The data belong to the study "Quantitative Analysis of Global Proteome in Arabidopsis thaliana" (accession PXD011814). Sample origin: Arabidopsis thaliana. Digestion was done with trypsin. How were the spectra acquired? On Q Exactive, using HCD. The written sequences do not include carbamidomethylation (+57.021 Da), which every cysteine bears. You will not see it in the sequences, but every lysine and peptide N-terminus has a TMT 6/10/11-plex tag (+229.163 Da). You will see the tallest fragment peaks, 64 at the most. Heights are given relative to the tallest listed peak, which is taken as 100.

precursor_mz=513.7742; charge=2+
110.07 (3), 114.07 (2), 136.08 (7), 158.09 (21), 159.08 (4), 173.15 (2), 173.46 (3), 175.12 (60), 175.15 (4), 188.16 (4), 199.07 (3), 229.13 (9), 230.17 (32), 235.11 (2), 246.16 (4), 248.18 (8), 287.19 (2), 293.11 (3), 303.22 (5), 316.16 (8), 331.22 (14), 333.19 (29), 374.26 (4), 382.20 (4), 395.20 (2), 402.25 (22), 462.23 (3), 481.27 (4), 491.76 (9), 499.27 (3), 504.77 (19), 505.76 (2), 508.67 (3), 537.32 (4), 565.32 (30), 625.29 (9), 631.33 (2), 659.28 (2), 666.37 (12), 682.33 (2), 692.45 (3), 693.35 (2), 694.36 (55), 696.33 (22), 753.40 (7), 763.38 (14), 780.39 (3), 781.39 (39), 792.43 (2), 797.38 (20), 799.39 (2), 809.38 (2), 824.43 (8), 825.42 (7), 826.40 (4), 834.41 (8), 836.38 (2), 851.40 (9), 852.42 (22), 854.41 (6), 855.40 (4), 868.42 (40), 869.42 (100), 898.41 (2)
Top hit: TAYESAR, probability 0.99
Mods: only the fixed ones
Elemental formula: C41[13C]4H72N11[15N]O15
Theoretical neutral mass: 1025.5345 Da
Bonds covered: 6 of 6
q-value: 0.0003
Neutral mass: 1025.534 Da
Residues whose order the peaks leave open: none
Fragment ions:
136.08	immonium Y
158.09	y1-17
159.08	int. SA
175.12	y1
229.13	y2-17
230.17	cleaved tag
235.11	int. AY
246.16	y2
293.11	int. YE
303.22	a1
316.16	y3-17
331.22	b1
333.19	y3
374.26	a2
402.25	b2
462.23	y4
504.77	precursor-18(2+)
537.32	a3
565.32	b3
625.29	y5
666.37	a4
694.36	b4
696.33	y6
753.40	a5
763.38	b5-18
781.39	b5